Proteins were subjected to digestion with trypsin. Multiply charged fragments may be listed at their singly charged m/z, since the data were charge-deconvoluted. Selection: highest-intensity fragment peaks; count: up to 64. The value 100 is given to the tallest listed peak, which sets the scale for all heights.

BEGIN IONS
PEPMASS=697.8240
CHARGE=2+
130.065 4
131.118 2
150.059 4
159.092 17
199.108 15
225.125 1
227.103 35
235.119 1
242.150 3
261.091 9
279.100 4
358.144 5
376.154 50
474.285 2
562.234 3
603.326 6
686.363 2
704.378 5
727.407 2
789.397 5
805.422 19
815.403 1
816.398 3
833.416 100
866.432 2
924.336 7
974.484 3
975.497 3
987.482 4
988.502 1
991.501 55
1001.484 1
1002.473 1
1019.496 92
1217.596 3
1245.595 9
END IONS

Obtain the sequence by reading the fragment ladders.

Precursor m/z = 697.8240, charge = 2+, neutral mass = 1393.633 Da.

From a start of water plus a proton (19.018), the y ions read from the C-terminal end:
y1 150.059: +131.041 = M
y2 279.100: +129.041 = E
y3 376.154: +97.054 = P
y4 562.234: +186.080 = W
The last y ion falls 832.41 short of MH+, which corresponds to an unresolved gap

Starting from a proton (1.007), the b series reads from the N-terminus:
b? 474.285: +473.278 = an unresolved gap
b? 603.326: +129.041 = E
b? 704.378: +101.052 = T
b? 833.416: +129.038 = E
b? 1019.496: +186.080 = W
b? 1245.595: +226.099 = a gap that could be E + P
End of the b ladder to MH+ - H2O: 131.04 = M

What the steps support is <gap 473.278>ETEWPEM; they leave the rest open.

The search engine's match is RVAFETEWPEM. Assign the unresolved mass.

473.278: RVAF, 473.275 by calculation
Whole peptide: calculated 1393.634 Da, measured 1393.633.

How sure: almost certain, 99%
Peak annotations: y1 at 150.059, Imm-W at 159.092, PE-CO internal at 199.108, PE internal at 227.103, y2-H2O at 261.091, y2 at 279.100, y3-H2O at 358.144, y3 at 376.154, b4 at 474.285, y4 at 562.234, b5 at 603.326, b6-H2O at 686.363, b6 at 704.378, a7 at 805.422, b7-H2O at 815.403, b7-NH3 at 816.398, b7 at 833.416, a8 at 991.501, b8-H2O at 1001.484, b8-NH3 at 1002.473, b8 at 1019.496, a10 at 1217.596, b10 at 1245.595